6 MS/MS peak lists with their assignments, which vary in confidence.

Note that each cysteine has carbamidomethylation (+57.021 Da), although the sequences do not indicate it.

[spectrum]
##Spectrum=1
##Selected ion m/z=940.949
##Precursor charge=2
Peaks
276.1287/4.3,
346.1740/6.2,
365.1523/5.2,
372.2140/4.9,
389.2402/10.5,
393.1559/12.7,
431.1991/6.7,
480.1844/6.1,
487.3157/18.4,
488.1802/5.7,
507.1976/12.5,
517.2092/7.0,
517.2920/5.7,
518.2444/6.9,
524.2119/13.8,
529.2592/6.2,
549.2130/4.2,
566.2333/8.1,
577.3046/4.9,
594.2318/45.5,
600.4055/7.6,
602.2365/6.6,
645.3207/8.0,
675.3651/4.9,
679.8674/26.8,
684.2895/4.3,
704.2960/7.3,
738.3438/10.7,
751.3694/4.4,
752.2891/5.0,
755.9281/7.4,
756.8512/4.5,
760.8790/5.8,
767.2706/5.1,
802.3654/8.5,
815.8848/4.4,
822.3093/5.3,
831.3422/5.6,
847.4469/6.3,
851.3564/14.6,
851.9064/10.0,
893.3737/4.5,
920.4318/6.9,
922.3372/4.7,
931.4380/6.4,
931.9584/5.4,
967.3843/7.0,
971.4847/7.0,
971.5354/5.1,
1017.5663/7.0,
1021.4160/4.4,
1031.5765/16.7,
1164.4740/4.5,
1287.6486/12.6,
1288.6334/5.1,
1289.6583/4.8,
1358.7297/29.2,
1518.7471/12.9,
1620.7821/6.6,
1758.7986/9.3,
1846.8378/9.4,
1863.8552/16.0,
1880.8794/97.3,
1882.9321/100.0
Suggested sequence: NFMNSPMAQADWVAK(carb)K (speculative, 35%)
Assignments:
| m/z | ion |
|---|---|
| 393.1559 | b3 |
| 507.1976 | b4 |
| 566.2333 | a5 |
| 594.2318 | b5 |
| 822.3093 | b7 |
| 893.3737 | b8 |
| 971.4847 | y8-17 |
| 1021.4160 | b9 |
| 1287.6486 | y11 |
| 1880.8794 | precursor |

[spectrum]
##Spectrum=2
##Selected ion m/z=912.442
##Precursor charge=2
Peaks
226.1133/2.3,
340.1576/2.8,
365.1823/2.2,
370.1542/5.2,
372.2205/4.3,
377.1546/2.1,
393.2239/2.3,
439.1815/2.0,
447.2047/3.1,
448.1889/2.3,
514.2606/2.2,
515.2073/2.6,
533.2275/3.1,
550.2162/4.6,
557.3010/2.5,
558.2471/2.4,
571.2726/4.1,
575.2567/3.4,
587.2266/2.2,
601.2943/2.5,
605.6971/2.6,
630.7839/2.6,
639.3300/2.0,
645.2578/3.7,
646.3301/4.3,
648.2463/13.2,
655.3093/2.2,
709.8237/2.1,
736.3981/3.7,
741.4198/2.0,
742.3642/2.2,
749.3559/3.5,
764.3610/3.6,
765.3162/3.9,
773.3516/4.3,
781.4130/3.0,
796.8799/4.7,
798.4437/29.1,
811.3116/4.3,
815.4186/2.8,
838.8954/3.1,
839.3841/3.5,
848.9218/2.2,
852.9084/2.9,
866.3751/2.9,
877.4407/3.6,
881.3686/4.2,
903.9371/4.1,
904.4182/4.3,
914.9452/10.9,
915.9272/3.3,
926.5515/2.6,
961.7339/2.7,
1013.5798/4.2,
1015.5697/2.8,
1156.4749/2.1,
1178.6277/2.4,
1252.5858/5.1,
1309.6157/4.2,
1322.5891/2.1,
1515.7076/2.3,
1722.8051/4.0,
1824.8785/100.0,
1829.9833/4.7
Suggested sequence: (+26)-VDEYDYSKPIQGQQK (good, 90%)
PTMs: an acetaldehyde adduct on the N-terminus
Taxon: Mus musculus
Residues whose order the peaks leave open: V1-E3, P9-Q14
Assignments:
| m/z | ion |
|---|---|
| 370.1542 | b3 |
| 515.2073 | b4-18 |
| 533.2275 | b4 |
| 571.2726 | y5-17 |
| 646.3301 | y11^2+ |
| 648.2463 | b5 |
| 781.4130 | y7-17 |
| 798.4437 | y7 |
| 811.3116 | b6 |
| 839.3841 | b14^2+ |
| 903.9371 | precursor-17^2+ |
| 926.5515 | y8 |
| 1013.5798 | y9 |

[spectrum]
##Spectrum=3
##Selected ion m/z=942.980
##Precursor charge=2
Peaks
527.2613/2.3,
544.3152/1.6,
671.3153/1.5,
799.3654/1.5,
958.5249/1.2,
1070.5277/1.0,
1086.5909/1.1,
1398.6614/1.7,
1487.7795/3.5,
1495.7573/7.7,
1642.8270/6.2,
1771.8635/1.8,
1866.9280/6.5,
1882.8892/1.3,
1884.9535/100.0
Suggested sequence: LEFHGSQQTLAEQLQR (firm, 99%)
PTMs: none
Taxon: Mus musculus
Residues whose order the peaks leave open: G5-S6, T9-E12, Q13-R16
Assignments:
| m/z | ion |
|---|---|
| 527.2613 | b4 |
| 544.3152 | y4 |
| 671.3153 | b6 |
| 799.3654 | b7 |
| 958.5249 | y8 |
| 1086.5909 | y9 |
| 1495.7573 | y13 |
| 1642.8270 | y14 |
| 1771.8635 | y15 |
| 1884.9535 | precursor |

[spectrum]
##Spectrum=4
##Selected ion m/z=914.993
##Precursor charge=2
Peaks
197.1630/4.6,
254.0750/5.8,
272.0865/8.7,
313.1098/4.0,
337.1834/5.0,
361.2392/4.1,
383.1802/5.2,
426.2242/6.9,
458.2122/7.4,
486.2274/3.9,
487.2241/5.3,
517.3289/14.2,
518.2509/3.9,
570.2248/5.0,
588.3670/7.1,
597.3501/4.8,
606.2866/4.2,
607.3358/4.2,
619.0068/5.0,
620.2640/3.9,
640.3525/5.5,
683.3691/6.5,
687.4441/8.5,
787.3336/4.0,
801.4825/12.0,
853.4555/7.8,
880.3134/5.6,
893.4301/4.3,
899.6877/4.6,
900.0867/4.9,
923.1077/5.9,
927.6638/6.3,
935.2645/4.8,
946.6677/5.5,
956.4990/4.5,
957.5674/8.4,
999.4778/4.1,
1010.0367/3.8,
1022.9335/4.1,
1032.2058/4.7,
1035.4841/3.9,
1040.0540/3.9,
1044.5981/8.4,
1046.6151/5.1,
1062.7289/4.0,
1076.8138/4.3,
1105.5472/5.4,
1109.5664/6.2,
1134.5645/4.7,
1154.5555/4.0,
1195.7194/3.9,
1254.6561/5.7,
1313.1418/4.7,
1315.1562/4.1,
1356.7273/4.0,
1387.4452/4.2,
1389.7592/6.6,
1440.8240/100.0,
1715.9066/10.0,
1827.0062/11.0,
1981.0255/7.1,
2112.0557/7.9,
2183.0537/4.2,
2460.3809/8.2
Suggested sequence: DSSVPIWSGVNVAGVTLK (firm, 99%)
PTMs: none
Taxon: Mus musculus
Residues whose order the peaks leave open: D1-V4, I6-W7, G9-V10, G14-V15, T16-K18
Assignments:
| m/z | ion |
|---|---|
| 272.0865 | b3-18 |
| 361.2392 | y3 |
| 486.2274 | b5 |
| 517.3289 | y5 |
| 588.3670 | y6 |
| 607.3358 | y12-17^2+ |
| 687.4441 | y7 |
| 801.4825 | y8 |
| 957.5674 | y10 |
| 1044.5981 | y11 |
| 1440.8240 | y14 |

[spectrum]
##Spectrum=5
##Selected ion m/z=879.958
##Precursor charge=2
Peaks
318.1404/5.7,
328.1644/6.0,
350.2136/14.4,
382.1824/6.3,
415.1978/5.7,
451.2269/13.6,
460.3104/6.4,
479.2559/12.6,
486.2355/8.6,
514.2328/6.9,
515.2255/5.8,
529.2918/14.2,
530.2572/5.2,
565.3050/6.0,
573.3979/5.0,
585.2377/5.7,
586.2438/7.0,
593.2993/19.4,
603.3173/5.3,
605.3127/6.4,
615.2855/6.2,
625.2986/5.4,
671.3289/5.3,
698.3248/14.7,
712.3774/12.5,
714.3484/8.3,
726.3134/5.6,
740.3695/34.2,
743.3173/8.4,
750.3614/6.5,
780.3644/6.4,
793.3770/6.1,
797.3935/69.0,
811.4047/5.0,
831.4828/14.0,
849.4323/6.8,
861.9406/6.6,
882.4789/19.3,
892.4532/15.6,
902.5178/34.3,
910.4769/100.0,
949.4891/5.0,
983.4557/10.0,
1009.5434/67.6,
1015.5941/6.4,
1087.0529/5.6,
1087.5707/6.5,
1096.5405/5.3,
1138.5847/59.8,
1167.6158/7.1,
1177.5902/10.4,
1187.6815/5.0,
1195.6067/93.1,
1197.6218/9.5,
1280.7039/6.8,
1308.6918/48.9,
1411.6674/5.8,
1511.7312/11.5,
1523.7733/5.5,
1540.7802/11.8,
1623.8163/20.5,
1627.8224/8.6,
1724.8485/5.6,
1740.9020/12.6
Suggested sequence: VIHENFGIVEGLMTTV (firm, 99%)
PTMs: none
Taxon: Mus musculus
Residues whose order the peaks leave open: V1-H3, M13-T14, T15-V16
Assignments:
| m/z | ion |
|---|---|
| 350.2136 | b3 |
| 451.2269 | y4 |
| 479.2559 | b4 |
| 565.3050 | a5 |
| 593.2993 | b5 |
| 603.3173 | y6-18 |
| 712.3774 | a6 |
| 740.3695 | b6 |
| 750.3614 | y7 |
| 780.3644 | b7-17 |
| 797.3935 | b7 |
| 849.4323 | y8 |
| 882.4789 | a8 |
| 892.4532 | b8-18 |
| 910.4769 | b8 |
| 1009.5434 | b9 |
| 1138.5847 | b10 |
| 1167.6158 | a11 |
| 1177.5902 | b11-18 |
| 1195.6067 | b11 |
| 1308.6918 | b12 |
| 1523.7733 | b14-17 |
| 1540.7802 | b14 |
| 1623.8163 | b15-18 |

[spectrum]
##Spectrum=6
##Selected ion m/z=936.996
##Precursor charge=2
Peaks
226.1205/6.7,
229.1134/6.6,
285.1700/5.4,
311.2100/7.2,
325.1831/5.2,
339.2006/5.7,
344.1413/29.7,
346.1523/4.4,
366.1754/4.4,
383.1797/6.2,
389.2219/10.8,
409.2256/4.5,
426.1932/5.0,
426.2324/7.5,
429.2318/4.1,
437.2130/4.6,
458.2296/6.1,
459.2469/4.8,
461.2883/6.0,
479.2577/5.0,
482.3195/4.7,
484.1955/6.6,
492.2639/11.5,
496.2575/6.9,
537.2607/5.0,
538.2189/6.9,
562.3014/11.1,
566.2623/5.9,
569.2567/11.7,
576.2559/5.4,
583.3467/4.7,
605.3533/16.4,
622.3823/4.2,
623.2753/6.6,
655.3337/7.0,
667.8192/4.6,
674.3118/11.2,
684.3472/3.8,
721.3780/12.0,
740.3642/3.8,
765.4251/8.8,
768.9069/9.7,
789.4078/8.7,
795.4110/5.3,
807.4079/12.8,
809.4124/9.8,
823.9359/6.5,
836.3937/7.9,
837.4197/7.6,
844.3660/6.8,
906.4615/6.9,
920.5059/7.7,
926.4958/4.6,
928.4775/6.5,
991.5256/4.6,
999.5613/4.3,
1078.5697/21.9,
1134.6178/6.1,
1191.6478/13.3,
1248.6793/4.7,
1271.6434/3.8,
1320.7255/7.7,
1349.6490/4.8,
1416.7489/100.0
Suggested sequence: LDDLPGALSALSDLHAHK (firm, 99%)
PTMs: none
Residues whose order the peaks leave open: L1-D3, P5-A7, S12-D13, H15-K18
Assignments:
| m/z | ion |
|---|---|
| 339.2006 | int. LPGA |
| 344.1413 | b3 |
| 366.1754 | int. DLH |
| 426.2324 | int. PGALS |
| 429.2318 | int. LSDL |
| 437.2130 | int. DLHA |
| 459.2469 | int. LHAH |
| 492.2639 | y4 |
| 605.3533 | y5 |
| 765.4251 | y15^2+ |
| 789.4078 | y7-18 |
| 795.4110 | b8 |
| 807.4079 | y7 |
| 920.5059 | y8 |
| 928.4775 | precursor-17^2+ |
| 991.5256 | y9 |
| 1078.5697 | y10 |
| 1191.6478 | y11 |
| 1416.7489 | y14 |

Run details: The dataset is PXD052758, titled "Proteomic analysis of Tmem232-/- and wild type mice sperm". Organism: Mus musculus. Protease: trypsin. Which instrument? timsTOF Pro. Fragment peaks have been charge-reduced to 1+ wherever their charge could be determined.